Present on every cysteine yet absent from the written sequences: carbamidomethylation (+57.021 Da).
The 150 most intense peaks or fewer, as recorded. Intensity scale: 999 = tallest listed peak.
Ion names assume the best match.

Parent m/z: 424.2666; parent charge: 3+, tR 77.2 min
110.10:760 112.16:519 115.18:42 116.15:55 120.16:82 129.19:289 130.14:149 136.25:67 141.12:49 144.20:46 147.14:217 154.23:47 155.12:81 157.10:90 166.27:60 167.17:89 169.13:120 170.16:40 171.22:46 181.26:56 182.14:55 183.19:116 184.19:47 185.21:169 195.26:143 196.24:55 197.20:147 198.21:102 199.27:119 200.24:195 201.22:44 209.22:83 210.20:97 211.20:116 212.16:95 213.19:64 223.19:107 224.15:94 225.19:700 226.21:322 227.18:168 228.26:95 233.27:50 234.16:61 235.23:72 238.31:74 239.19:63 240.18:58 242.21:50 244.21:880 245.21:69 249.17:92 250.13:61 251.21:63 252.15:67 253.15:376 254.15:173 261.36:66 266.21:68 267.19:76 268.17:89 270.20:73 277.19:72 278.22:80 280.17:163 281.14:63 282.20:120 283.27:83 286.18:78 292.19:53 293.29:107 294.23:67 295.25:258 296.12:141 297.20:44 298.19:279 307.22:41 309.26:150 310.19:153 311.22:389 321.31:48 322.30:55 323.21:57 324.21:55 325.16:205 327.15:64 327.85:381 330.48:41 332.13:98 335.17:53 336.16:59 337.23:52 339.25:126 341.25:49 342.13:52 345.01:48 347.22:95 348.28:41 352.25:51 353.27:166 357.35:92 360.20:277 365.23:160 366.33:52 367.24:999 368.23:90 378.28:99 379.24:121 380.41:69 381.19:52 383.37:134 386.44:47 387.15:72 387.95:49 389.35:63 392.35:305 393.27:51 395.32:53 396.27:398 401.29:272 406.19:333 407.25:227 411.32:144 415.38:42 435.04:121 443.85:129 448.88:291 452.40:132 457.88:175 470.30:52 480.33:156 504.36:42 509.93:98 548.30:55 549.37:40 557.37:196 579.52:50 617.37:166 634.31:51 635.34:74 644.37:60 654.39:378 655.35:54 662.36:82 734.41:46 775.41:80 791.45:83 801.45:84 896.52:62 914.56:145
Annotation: 110.10 = imm. H, 112.16 = a1, 147.14 = y1, 225.19 = a2, 235.23 = b2-18, 244.21 = y2, 253.15 = b2, 309.26 = b5^2, 327.85 = y6^2, 339.25 = a3 or y3-18, 357.35 = y3, 367.24 = b3, 368.23 = b3+i, 392.35 = b7-18^2, 396.27 = y7^2, 401.29 = b7^2, 457.88 = b8^2, 470.30 = y4, 480.33 = b4, 509.93 = y9^2, 557.37 = y5, 617.37 = b5, 654.39 = y6, 655.35 = y6+i, 791.45 = y7, 801.45 = b7, 914.56 = b8
Interpretation: (+26)-LLNIHPSLLPK - 85%
Modified residues: an acetaldehyde adduct on the N-terminus; Calculated mass: 1269.7809 Da; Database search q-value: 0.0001; Precursor neutral mass: 1269.778 Da; Order taken from the database: L1-L2

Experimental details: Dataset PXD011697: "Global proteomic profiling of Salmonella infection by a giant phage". Conditions of this sample: organism: Salmonella enterica serovar Typhimurium; material: cells; medium: M9CA medium with glucose. Protease: trypsin. The mass spectrometer was Orbitrap Fusion Lumos. Expect fragment mass errors of up to 0.5 m/z.